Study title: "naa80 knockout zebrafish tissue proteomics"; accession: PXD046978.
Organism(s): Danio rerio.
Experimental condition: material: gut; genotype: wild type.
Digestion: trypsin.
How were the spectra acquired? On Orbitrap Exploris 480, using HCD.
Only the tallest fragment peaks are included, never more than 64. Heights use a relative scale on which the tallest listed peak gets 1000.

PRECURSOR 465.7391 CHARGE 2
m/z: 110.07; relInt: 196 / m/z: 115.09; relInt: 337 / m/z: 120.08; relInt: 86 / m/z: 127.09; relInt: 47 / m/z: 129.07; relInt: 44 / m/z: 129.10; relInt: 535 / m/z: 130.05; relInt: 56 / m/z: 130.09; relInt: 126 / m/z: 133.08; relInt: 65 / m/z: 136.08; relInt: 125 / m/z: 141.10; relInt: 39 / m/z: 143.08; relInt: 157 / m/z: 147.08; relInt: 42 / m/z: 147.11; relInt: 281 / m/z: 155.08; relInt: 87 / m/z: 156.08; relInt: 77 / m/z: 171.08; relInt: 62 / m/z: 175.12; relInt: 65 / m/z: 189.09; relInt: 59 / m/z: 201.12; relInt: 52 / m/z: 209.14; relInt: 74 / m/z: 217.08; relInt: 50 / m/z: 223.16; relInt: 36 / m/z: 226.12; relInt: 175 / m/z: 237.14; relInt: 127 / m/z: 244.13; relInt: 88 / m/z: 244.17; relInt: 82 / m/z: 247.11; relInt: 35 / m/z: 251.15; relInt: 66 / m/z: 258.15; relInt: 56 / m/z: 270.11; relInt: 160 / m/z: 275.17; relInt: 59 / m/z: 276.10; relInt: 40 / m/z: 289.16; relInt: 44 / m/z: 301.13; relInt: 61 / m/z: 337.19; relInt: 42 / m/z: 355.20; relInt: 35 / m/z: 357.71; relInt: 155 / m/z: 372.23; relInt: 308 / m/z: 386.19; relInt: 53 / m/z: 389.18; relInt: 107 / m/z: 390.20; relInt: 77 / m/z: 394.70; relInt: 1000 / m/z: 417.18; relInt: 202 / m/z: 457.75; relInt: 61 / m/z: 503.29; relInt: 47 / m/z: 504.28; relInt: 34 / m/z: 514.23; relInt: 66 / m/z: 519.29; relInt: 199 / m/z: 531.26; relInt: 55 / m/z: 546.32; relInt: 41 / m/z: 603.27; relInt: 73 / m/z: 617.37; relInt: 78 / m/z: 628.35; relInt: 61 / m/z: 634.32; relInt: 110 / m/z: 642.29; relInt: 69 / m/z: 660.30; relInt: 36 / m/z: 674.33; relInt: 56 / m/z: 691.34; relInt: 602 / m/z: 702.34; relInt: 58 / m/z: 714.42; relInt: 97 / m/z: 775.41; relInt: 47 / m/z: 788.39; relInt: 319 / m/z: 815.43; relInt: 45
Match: AAPGDFPQK
Estimated probability: 0.99
Close rivals: none
Precursor mass error: +3.2 ppm
Matched intensity: 65%
Cleavages seen: 7 of 8
Source protein: Transducin beta-like protein 2 isoform X1 (tbl2, A0AC58GIX7)
Species: Danio rerio
Observed mass: 929.464 Da
Residues the ladder does not order: none
Explained peaks:
| m/z | ion |
|---|---|
| 147.11 | y1 |
| 275.17 | y2 |
| 372.23 | y3 |
| 519.29 | y4 |
| 634.32 | y5 |
| 691.34 | y6 |
| 788.39 | y7 |
| 394.70 | y7^2+ |
| 143.08 | b2 |
| 129.10 | y1-H2O |
| 130.09 | y1-NH3 |
| 258.15 | y2-NH3 |
| 355.20 | y3-NH3 |
| 386.19 | y7-NH3^2+ |
| 115.09 | a2 |
| 127.09 | PG-CO internal |
| 155.08 | PG internal |
| 226.12 | PQ internal |
| 270.11 | PGD internal |
| 417.18 | PGDF internal |
| 514.23 | PGDFP internal |
| 642.29 | PGDFPQ internal |
| 120.08 | Imm-F |